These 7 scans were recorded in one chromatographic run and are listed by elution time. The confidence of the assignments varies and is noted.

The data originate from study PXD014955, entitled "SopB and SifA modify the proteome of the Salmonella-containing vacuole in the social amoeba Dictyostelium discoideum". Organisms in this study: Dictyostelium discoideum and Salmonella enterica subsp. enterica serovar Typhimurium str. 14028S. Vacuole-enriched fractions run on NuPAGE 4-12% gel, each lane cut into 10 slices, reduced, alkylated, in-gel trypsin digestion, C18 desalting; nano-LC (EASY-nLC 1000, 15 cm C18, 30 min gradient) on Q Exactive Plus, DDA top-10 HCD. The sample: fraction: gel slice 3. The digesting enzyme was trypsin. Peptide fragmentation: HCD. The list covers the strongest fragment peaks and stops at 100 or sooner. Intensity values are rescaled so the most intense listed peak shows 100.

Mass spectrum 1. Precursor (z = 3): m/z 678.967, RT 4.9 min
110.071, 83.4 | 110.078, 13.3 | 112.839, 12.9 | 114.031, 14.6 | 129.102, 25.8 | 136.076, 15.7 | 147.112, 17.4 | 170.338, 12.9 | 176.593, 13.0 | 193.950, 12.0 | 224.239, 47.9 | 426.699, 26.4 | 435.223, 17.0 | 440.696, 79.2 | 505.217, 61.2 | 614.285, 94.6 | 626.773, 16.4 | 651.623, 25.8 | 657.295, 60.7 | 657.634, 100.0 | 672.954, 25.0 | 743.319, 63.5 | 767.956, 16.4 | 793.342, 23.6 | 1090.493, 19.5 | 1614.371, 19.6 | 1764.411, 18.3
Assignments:
y1 +K: 147.112
b5: 614.285
b7 2+ +EH: 440.696
b8 2+ +E: 505.217
y1-H2O: 129.102
y10-CH4SO: 1090.493
parent-CH4SO 3+: 657.295
parent-NH3 3+: 672.954
imm H: 110.071
parent-CH4SO 3+ isotope: 657.634
First choice: RLDNDEHEENTM(+15.99)VNSSK isolated at M+1
Conf.: 0.90
Precursor neutral mass: 2033.879 Da (M+1 peak)

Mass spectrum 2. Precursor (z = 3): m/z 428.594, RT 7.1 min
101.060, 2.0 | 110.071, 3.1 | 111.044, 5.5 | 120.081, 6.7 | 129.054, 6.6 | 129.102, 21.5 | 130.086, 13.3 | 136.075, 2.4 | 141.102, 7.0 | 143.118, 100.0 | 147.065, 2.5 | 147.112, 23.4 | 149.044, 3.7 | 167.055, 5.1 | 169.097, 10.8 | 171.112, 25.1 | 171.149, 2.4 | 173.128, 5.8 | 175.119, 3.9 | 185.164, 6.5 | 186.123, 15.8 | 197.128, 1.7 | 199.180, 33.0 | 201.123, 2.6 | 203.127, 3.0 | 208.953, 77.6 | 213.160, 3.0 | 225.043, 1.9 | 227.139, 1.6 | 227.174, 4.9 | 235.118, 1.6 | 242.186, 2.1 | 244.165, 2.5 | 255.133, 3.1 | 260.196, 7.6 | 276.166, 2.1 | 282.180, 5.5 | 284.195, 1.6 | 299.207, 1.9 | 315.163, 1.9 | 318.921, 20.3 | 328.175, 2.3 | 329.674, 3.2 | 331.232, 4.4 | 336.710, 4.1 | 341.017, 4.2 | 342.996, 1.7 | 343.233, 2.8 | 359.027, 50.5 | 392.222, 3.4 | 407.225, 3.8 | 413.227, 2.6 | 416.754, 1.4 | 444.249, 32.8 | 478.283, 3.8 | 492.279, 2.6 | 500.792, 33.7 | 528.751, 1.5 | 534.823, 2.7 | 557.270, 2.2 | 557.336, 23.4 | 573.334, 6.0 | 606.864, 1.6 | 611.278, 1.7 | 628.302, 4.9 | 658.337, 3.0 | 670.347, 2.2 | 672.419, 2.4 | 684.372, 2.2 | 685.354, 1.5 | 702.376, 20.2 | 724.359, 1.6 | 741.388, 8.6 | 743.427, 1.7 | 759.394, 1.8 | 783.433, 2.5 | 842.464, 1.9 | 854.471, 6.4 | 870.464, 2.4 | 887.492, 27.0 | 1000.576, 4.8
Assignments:
y1 +K: 147.112
y2 +L: 260.196
y3 +A: 331.232
y5 +NQ: 573.334
y6 +E: 702.376
y7 +K(+57.02): 887.492
y7 2+: 444.249
y8 +I: 1000.576
y8 2+: 500.792
y9 2+ +I: 557.336
y10 2+ +V: 606.864
b2 +AV: 171.112
b3 +I: 284.195
y1-H2O: 129.102
y1-NH3: 130.086
y2-H2O: 242.186
y6-H2O: 684.372
y6-NH3: 685.354
y7-NH3: 870.464
y8-NH3 2+: 492.279
a2: 143.118
VI-CO internal: 185.164
II-CO internal: 199.180
VI internal: 213.160
II internal: 227.174
IK(+57.02) internal: 299.207
K(+57.02)E internal: 315.163
K(+57.02)ENQ internal: 557.270
First choice: AVIIK(+57.02)ENQALK
Conf.: 0.50
Not ruled out: AVIIKE(+57.02)NQALK - 0.25; something unlisted - 0.25
Too few site-determining ions to place the modification firmly.
Precursor neutral mass: 1282.760 Da

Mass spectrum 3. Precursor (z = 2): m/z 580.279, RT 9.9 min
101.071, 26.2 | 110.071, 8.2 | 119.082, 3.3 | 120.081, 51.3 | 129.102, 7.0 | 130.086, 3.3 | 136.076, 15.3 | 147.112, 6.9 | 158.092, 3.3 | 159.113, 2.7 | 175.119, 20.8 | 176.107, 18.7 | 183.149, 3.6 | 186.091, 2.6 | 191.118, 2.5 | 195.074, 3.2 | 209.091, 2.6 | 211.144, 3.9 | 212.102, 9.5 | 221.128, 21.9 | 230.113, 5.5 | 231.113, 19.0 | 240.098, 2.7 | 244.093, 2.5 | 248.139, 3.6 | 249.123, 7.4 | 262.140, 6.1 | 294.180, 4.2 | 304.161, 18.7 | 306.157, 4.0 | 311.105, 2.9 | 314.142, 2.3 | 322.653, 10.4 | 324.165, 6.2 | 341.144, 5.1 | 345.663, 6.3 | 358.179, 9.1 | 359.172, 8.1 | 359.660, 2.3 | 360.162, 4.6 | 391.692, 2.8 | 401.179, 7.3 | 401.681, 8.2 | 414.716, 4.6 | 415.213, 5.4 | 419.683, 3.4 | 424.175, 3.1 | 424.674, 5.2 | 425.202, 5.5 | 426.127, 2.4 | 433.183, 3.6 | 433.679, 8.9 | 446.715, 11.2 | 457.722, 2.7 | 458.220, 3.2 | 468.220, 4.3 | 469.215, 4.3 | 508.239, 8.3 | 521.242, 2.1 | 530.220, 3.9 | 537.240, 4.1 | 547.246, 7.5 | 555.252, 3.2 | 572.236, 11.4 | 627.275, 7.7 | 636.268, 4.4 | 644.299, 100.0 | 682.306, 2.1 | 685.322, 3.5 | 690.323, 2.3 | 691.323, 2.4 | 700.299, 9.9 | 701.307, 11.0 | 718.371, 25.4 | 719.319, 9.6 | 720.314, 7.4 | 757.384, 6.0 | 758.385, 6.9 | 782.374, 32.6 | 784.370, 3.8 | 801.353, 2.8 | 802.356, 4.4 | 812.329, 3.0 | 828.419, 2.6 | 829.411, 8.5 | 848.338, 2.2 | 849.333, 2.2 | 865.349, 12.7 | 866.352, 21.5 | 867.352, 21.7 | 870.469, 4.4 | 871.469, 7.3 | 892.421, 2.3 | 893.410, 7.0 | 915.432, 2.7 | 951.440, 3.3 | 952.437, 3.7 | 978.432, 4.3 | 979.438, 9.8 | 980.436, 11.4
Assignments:
y1 +K: 147.112
y2 +D: 262.140
y3 +Y: 425.202
y4 +M(+15.99): 572.236
y5 +I: 685.322
y6 +P: 782.374
y6 2+: 391.692
b2 +FT: 249.123
y1-H2O: 129.102
y1-NH3: 130.086
y4-CH4SO: 508.239
y6-CH4SO: 718.371
y7-H2O: 892.421
y7-NH3: 893.410
y7-H2O 2+: 446.715
b2-H2O: 231.113
b3-H2O: 359.172
a2: 221.128
PIM(+15.99) internal: 358.179
PIM(+15.99)Y internal: 521.242
PIM(+15.99)YD internal: 636.268
imm Q: 101.071
imm F: 120.081
imm Y: 136.076
First choice: FTQPIM(+15.99)YDK isolated at M+1
Conf.: 0.99
Precursor neutral mass: 1158.543 Da (M+1 peak)

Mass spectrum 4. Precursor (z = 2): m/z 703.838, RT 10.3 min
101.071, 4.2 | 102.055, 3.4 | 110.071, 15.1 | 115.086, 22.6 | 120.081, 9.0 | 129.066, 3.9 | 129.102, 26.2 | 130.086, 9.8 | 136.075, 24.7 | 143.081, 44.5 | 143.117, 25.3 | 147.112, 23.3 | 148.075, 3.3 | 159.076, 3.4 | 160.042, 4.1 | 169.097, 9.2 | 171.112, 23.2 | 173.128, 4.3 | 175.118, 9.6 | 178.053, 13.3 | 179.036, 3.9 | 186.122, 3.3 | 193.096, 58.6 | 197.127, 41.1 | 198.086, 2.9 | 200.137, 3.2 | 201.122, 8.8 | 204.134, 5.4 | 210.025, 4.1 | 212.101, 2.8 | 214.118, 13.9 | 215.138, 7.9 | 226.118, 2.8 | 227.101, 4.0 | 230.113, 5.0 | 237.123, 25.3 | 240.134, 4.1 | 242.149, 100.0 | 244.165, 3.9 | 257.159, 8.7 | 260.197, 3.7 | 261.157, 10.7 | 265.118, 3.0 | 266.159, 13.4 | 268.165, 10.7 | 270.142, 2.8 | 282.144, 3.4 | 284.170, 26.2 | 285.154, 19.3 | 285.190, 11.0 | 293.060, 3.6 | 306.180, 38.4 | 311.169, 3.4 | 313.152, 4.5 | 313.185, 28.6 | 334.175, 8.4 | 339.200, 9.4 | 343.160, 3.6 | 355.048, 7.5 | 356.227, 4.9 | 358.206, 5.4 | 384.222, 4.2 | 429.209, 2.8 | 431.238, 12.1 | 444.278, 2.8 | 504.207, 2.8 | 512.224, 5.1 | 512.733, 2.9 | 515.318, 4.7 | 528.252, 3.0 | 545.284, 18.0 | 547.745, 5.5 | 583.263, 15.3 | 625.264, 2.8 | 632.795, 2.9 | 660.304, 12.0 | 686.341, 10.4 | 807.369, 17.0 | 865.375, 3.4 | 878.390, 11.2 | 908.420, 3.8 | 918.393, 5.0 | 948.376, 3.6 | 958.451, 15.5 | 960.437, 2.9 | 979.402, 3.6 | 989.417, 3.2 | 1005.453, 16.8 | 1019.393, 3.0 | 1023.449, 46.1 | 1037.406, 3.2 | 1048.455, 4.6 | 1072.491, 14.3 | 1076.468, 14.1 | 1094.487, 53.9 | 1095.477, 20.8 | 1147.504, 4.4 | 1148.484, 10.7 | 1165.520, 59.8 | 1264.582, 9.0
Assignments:
y1 +K: 147.112
y2 +H: 284.170
y3 +F: 431.238
y4 +N: 545.284
y5 +D: 660.304
y6 +F: 807.369
y7 +T: 908.420
y8 +S(+27.99): 1023.449
y8 2+: 512.224
y9 +A: 1094.487
y9 2+: 547.745
y10 +A: 1165.520
y10 2+: 583.263
y11 +V: 1264.582
y11 2+: 632.795
b2 +AA: 143.081
b3 +V: 242.149
b4 +A: 313.185
b5 +A: 384.222
y1-H2O: 129.102
y1-NH3: 130.086
y2-H2O: 266.159
y4-NH3: 528.252
y9-H2O: 1076.468
y10-H2O: 1147.504
y10-NH3: 1148.484
a2: 115.086
a4: 285.190
a5: 356.227
AV-CO internal: 143.117
AV internal: 171.112
imm H: 110.071
imm F: 120.081
First choice: AAVAAS(+27.99)TFDNFHK
Conf.: 0.85
Not ruled out: something unlisted - 0.15
Precursor neutral mass: 1405.661 Da

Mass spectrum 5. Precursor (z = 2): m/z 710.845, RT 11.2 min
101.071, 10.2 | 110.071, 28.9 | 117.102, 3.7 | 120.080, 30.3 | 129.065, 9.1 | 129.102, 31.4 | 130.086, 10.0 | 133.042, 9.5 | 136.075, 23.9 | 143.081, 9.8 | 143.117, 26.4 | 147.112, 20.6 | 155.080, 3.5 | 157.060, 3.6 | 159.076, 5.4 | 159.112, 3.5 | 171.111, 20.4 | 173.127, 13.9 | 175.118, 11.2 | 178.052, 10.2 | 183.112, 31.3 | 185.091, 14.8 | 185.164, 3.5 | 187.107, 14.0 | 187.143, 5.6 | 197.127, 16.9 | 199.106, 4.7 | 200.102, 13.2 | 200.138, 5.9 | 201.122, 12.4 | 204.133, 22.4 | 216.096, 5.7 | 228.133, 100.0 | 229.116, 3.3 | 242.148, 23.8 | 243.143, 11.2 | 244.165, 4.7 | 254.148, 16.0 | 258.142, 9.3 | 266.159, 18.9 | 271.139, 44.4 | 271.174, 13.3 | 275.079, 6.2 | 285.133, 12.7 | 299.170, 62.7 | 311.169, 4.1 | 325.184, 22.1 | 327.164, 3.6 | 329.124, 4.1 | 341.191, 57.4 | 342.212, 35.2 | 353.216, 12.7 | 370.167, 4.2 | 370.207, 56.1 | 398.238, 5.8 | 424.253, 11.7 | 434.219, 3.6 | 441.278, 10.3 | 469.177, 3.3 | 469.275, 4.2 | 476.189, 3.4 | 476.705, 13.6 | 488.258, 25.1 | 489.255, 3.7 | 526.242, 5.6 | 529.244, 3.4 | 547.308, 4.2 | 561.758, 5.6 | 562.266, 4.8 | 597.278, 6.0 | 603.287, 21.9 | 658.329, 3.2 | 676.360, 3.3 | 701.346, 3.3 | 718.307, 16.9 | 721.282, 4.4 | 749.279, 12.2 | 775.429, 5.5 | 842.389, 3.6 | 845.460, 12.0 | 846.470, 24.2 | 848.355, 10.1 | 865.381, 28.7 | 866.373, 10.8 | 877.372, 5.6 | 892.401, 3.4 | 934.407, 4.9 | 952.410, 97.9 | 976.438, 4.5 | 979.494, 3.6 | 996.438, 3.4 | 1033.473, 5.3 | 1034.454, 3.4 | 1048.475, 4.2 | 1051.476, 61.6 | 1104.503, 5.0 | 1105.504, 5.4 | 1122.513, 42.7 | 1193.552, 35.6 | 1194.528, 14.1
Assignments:
y1 +K: 147.112
y2 +H(+57.02): 341.191
y3 +F: 488.258
y4 +D: 603.287
y5 +D: 718.307
y6 +F: 865.381
y7 +S: 952.410
y7 2+: 476.705
y8 +V: 1051.476
y8 2+: 526.242
y9 +A: 1122.513
y9 2+: 561.758
y10 +A: 1193.552
y10 2+: 597.278
b2 +GA: 129.065
b3 +V: 228.133
b4 +A: 299.170
b5 +A: 370.207
b6 +V: 469.275
y1-H2O: 129.102
y1-NH3: 130.086
y6-NH3: 848.355
y7-H2O: 934.407
y8-H2O: 1033.473
y8-NH3: 1034.454
y9-H2O: 1104.503
a2: 101.071
a3: 200.138
a4: 271.174
a5: 342.212
a6: 441.278
AA internal: 143.081
AV-CO internal: 143.117
VS-CO internal: 159.112
AV internal: 171.111
VS internal: 187.107
AVA internal: 242.148
AVS internal: 258.142
imm H: 110.071
imm F: 120.080
y9-H2O isotope: 1105.504
First choice: GAVAAVSFDDFH(+57.02)K
Conf.: 0.75
Not ruled out: something unlisted - 0.25
Precursor neutral mass: 1419.675 Da

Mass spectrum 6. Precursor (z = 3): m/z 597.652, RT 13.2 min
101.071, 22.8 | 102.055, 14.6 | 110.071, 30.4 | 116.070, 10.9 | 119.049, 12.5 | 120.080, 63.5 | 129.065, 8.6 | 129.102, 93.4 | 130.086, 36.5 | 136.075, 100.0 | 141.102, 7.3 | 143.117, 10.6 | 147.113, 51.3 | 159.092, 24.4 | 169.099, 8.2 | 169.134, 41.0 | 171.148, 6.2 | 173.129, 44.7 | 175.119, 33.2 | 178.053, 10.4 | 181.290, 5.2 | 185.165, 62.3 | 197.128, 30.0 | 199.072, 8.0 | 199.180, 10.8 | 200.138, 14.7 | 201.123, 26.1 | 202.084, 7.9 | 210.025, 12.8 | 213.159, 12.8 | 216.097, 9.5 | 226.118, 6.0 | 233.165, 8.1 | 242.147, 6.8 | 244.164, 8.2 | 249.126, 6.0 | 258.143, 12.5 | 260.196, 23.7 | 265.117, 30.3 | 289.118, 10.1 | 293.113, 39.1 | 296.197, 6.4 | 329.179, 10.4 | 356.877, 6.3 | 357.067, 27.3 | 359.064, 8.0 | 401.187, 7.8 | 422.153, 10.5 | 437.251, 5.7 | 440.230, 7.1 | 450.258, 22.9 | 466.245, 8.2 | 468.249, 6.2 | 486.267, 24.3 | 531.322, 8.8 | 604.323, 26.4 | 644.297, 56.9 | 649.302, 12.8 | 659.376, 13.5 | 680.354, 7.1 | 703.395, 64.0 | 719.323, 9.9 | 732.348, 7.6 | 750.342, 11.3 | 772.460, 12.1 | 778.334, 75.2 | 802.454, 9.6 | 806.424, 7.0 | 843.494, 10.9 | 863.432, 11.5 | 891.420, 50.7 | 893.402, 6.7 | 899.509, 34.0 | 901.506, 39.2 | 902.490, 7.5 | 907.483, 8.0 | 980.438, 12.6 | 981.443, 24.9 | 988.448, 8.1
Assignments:
y1 +K: 147.113
y5: 604.323
y6 +V: 703.395
y7 +V: 802.454
y8 +P: 899.509
y8 2+: 450.258
b5: 649.302
b6 +E: 778.334
b7 +L: 891.420
y1-H2O: 129.102
y1-NH3: 130.086
y2-NH3: 258.143
a6: 750.342
PVV internal: 296.197
SLQ internal: 329.179
imm Q: 101.071
imm E: 102.055
imm Y: 136.075
First choice: AYREEELPVVESLQK isolated at M+1
Conf.: 0.99
Precursor neutral mass: 1789.934 Da (M+1 peak)

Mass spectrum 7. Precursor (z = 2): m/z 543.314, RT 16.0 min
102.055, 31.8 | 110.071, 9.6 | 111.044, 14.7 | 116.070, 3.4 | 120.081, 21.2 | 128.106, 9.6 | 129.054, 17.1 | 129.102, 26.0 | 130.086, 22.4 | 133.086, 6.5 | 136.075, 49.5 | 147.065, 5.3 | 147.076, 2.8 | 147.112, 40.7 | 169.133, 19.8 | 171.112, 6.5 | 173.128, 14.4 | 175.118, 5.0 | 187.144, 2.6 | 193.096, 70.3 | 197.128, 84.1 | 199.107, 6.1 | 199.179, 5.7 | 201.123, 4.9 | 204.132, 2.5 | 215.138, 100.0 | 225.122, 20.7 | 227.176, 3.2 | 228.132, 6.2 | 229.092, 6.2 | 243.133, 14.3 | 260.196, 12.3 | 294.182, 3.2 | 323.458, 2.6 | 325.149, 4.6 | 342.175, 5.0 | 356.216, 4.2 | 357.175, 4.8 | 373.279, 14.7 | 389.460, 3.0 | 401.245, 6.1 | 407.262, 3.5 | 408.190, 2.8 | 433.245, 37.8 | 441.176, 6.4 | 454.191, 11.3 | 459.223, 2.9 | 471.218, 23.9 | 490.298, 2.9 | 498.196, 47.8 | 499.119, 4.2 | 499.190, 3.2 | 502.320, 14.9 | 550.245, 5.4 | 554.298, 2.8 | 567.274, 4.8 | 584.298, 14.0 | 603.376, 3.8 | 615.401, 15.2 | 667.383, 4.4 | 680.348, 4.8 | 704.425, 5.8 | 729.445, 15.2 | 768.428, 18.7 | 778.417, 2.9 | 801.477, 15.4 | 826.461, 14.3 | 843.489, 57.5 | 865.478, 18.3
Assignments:
y1 +K: 147.112
y2 +I: 260.196
y3 +L: 373.279
y4 +E: 502.320
y5 +L: 615.401
y6 +N: 729.445
y7 +N: 843.489
b2 +(+42.01)-SL: 243.133
b3 +N: 357.175
b4 +N: 471.218
b5 +L: 584.298
y1-H2O: 129.102
y1-NH3: 130.086
y7-NH3: 826.461
b2-H2O: 225.122
b4-NH3: 454.191
b5-NH3: 567.274
a1: 102.055
a2: 215.138
LI-CO internal: 199.179
LI internal: 227.176
LN internal: 228.132
NN internal: 229.092
LNN internal: 342.175
LEL internal: 356.216
First choice: (+42.01)-SLNNLELIK
Conf.: 0.85
Not ruled out: something unlisted - 0.15
Precursor neutral mass: 1084.613 Da